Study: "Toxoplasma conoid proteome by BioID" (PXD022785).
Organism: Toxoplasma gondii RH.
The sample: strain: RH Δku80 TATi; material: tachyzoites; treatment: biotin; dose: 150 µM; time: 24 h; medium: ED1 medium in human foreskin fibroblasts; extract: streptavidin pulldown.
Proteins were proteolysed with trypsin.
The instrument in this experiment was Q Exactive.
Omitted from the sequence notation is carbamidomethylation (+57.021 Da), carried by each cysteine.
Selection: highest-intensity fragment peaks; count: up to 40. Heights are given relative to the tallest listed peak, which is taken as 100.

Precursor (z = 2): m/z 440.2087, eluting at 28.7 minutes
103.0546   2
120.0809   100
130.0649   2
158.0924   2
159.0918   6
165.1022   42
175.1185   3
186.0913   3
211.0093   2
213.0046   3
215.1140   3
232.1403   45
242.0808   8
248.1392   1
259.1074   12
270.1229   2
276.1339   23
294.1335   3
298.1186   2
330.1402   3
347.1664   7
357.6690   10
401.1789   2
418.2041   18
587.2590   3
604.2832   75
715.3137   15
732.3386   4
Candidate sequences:
#1 FQWADGR - 99%
Molecular formula: C40H54N12O11
Calculated mass: 878.4035 Da
Measured neutral mass: 878.403 Da
Peak assignments:
103.0546   2 "n/a"
120.0809   100 "immonium F"
130.0649   2 "n/a"
158.0924   2 "y1-NH3+"
159.0918   6 "immonium W"
165.1022   42 "n/a"
175.1185   3 "y1+"
186.0913   3 "n/a"
211.0093   2 "n/a"
213.0046   3 "n/a"
215.1140   3 "y2-NH3+"
232.1403   45 "y2+"
242.0808   8 "n/a"
248.1392   1 "a2+"
259.1074   12 "b2-NH3+"
270.1229   2 "n/a"
276.1339   23 "b2+"
294.1335   3 "y5-NH3++"
298.1186   2 "n/a"
330.1402   3 "y3-NH3+"
347.1664   7 "y3+"
357.6690   10 "y6-H2O++"
401.1789   2 "y4-NH3+"
418.2041   18 "y4+"
587.2590   3 "y5-NH3+"
604.2832   75 "y5+"
715.3137   15 "y6-NH3+"
732.3386   4 "y6+"